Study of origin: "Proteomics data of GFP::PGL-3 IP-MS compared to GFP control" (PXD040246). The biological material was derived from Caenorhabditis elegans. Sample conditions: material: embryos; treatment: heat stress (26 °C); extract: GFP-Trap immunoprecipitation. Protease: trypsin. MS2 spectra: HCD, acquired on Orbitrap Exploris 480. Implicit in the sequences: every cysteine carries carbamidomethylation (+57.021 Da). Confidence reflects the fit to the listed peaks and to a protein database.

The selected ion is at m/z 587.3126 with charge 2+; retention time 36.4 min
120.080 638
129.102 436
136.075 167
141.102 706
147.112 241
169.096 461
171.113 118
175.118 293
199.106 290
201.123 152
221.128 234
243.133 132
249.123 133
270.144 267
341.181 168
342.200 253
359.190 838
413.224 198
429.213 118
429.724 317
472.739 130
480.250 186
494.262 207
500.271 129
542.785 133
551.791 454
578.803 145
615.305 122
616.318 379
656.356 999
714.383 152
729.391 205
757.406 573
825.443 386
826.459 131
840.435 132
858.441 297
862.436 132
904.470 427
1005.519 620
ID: APTFTPSLPDK
Confidence in the match: confident
Runners-up: none close
Modifications: none
Bond coverage: 8 of 10
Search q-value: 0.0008
From protein: Lysine-specific histone demethylase 1 (spr-5, Q9XWP6)
Protein's organism: Caenorhabditis elegans
Stretches of unproven order: S7-L8, P9-D10
Ion assignments: y1 147.112, y3 359.190, y6 656.356, y7 757.406, y8 904.470, y9 1005.519, y10 2+ 551.791, b2 169.096, b3 270.144, b6 615.305, y1-H2O 129.102, y3-H2O 341.181, y9-H2O 2+ 494.262, y10-H2O 2+ 542.785, a2 141.102, p-NH3 2+ 578.803, int. PT-CO 171.113, int. PT 199.106, int. SL 201.123, int. TF-CO 221.128, int. TF 249.123, immonium F 120.080